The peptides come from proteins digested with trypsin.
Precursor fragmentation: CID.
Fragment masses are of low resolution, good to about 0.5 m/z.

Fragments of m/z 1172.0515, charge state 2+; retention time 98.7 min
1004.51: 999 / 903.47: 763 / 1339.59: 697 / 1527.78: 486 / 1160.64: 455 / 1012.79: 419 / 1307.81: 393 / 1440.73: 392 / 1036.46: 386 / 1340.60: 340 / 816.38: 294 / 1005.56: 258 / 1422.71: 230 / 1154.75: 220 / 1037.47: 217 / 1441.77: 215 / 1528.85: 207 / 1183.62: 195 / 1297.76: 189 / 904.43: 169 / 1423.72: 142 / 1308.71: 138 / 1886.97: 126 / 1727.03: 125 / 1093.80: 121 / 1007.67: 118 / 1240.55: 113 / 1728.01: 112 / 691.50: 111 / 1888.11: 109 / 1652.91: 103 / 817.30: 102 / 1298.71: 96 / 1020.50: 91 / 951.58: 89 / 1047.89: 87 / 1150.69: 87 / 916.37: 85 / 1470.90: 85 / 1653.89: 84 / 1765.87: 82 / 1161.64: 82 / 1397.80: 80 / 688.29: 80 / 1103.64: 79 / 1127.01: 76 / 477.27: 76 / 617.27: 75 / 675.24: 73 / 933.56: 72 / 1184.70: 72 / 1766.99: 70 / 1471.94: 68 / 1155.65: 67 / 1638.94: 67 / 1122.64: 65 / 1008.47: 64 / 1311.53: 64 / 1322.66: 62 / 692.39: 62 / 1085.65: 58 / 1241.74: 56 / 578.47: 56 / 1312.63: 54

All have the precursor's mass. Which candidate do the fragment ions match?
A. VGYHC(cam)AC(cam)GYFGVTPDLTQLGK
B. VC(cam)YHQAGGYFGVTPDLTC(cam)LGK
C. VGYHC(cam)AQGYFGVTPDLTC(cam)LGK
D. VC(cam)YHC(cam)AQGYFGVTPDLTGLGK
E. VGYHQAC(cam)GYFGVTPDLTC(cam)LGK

Choice C (VGYHC(cam)AQGYFGVTPDLTC(cam)LGK).

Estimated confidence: 99%
Marked peaks:
y9	1004.51
y8	903.47
b12	1339.59
y14	1527.78
y11	1160.64
y18^2+	1012.79
y12	1307.81
b13	1440.73
b9	1036.46
b12 isotope	1340.60
b7	816.38
y9 isotope	1005.56
b13-H2O	1422.71
b9 isotope	1037.47
b13 isotope	1441.77
y14 isotope	1528.85
b10	1183.62
y8 isotope	904.43
b13-H2O isotope	1423.72
y12 isotope	1308.71
y17	1886.97
y16	1727.03
b11	1240.55
y16 isotope	1728.01
y6	691.50
y17 isotope	1888.11
b7 isotope	817.30
y13	1470.90
b16	1765.87
y11 isotope	1161.64
b6	688.29
y10	1103.64
y4	477.27
b5	617.27
b10 isotope	1184.70
b16 isotope	1766.99
y13 isotope	1471.94
y15-NH3	1638.94
y20^2+	1122.64
b12-NH3	1322.66
y6 isotope	692.39
y10-H2O	1085.65
b11 isotope	1241.74
y5	578.47